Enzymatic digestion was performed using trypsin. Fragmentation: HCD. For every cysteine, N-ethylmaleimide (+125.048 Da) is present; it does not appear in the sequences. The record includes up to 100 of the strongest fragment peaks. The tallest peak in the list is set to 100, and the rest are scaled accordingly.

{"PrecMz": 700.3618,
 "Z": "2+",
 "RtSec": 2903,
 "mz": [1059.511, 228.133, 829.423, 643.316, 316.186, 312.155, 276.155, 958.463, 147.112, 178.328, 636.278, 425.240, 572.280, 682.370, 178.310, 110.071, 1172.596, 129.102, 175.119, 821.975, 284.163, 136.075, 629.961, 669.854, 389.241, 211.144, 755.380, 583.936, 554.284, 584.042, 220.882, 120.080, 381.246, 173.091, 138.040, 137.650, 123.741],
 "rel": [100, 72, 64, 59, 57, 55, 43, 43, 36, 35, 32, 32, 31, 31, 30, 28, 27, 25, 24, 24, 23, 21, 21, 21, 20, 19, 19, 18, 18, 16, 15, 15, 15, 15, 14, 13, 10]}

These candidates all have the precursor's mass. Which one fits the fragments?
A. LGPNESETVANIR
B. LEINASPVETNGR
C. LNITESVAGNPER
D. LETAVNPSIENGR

Choose C, LNITESVAGNPER.

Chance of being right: 99%
Fragment ions: 175.119 = y1 | 572.280 = y5 | 643.316 = y6 | 829.423 = y8 | 958.463 = y9 | 1059.511 = y10 | 1172.596 = y11 | 228.133 = b2 | 425.240 = b4-NH3 | 554.284 = b5-NH3